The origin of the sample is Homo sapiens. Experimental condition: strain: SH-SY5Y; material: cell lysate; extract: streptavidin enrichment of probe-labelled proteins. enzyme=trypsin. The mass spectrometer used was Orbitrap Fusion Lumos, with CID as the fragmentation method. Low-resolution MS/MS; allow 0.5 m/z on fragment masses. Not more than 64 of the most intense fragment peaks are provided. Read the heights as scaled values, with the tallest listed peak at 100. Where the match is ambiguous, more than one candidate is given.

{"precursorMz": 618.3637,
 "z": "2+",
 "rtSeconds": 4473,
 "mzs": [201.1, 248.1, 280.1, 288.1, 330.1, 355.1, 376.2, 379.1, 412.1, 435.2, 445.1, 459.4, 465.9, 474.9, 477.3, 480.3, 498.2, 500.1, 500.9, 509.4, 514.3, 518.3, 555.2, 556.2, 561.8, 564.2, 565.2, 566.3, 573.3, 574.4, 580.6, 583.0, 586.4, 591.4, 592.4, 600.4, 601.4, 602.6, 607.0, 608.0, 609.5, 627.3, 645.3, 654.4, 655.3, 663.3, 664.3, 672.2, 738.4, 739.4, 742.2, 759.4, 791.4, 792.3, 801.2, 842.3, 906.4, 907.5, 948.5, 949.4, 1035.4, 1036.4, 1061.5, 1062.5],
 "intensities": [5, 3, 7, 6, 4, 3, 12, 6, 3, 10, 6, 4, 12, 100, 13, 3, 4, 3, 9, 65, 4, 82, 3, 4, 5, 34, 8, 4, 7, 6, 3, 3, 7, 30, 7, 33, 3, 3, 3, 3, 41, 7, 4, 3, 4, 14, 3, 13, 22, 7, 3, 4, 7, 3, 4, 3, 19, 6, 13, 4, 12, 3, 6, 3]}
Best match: ISSPLFNTK[+229.1629] (prob. 0.99)
Formula: C54[13C]4H95N12[15N]O16
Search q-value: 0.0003
From protein: UDP-N-acetylglucosamine--peptide N-acetylglucosaminyltransferase 110 kDa subunit (OGT, O15294)
Residues: 1002-1010
Protein's organism: Homo sapiens
Precursor neutral mass: 1234.713 Da
Assigned peaks:
376.2 → y1
477.3 → y2
591.4 → y3
738.4 → y4
948.5 → y6
474.9 → y6++
1035.4 → y7
518.3 → y7++
561.8 → y8++
201.1 → b2
288.1 → b3
498.2 → b5
645.3 → b6
759.4 → b7
573.3 → y3-H2O
465.9 → y6-H2O++
509.4 → y7-H2O++
480.3 → b5-H2O
627.3 → b6-H2O
742.2 → b7-NH3
842.3 → b8-H2O
609.5 → parent-H2O++
592.4 → y3 isotope
739.4 → y4 isotope
949.4 → y6 isotope
1036.4 → y7 isotope